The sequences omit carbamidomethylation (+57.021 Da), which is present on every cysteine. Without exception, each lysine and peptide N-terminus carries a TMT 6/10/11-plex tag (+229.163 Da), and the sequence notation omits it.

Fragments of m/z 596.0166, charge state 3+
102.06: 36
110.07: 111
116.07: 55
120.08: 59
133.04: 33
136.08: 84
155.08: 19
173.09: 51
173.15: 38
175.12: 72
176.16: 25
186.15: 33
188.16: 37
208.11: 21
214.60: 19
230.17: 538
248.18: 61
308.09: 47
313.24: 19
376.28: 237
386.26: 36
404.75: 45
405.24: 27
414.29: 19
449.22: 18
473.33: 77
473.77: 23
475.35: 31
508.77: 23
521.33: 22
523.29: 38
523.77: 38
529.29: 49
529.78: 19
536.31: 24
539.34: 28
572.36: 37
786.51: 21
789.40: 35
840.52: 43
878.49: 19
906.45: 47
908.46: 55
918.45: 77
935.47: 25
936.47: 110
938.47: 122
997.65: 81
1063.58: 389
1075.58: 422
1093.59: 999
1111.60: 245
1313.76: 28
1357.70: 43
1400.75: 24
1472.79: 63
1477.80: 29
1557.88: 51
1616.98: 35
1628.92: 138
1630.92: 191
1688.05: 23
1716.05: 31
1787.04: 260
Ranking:
1) PFAEDKTYK [fairly high, 90%]
Theoretical neutral mass: 1785.0281 Da; Mass error: -0.1 ppm; Cleavages seen: 3 of 8; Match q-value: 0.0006; From protein: Mitochondrial antiviral-signaling protein (MAVS, Q7Z434); Location: 2-10; Observed mass: 1785.028 Da; Stretches of unproven order: P1-D5, K6-T7
What each peak is: 230.17 intact tag; 376.28 y1; 136.08 Y immonium; 997.65 y4; 120.08 F immonium; 102.06 E immonium; 789.40 b5; 539.34 y2; 521.33 y2-H2O

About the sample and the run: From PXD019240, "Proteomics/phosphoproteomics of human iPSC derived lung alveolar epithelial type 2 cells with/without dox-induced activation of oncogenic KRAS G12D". Derived from Homo sapiens. Sample details: strain: iPSC line with NKX2-1 GFP and SFTPC tdTomato reporters; material: iPSC-derived alveolar epithelial type 2 cells; genotype: doxycycline-inducible KRAS G12D in AAVS1; extract: whole proteome; tmt mix: doxycycline vs vehicle. Protease: trypsin. MS instrument: Q Exactive HF-X. Charge deconvolution was applied to those fragments whose charge was readable.